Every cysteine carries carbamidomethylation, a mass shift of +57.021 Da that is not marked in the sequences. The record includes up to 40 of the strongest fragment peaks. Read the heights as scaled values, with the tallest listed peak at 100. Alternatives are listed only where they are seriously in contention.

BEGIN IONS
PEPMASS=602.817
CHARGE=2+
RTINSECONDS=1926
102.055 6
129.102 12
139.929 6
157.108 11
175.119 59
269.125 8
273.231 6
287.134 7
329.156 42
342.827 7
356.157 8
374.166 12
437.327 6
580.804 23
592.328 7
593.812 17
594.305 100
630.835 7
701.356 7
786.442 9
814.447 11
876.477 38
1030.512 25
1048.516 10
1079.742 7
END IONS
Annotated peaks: 175.12 -> y1 +R, 876.48 -> y8, 1048.52 -> y10 +GD, 329.16 -> b3 +RGD, 701.36 -> b7, 814.45 -> b8 +L, 1030.51 -> b10 +SE, 157.11 -> y1-H2O, 287.13 -> y2-NH3, 374.17 -> y3-NH3, 786.44 -> a8, 593.81 -> precursor-H2O++, 594.31 -> precursor-NH3++, 102.06 -> imm E
Candidates, best first:
  RGDTVATLSER [99%]
Modified residues: none
Elemental formula: C48H85N17O19
Monoisotopic mass: 1203.6208 Da
Explained intensity: 79%
Backbone bonds with an ion: 5 of 10
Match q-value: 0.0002
Protein: Trifunctional purine biosynthetic protein adenosine-3 (Gart, Q64737)
Position in protein: 965-975
Species: Mus musculus
Neutral mass: 1203.619 Da

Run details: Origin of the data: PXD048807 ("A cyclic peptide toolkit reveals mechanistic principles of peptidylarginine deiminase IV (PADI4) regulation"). The biological source of the sample is Mus musculus. Recorded for this sample: strain: E14 mouse embryonic stem cells; material: cell lysate; genotype: stable expression of human PADI4; extract: cyclic peptide pull-down. The digesting enzyme was trypsin. Fragment spectra were generated by HCD and measured on Q Exactive.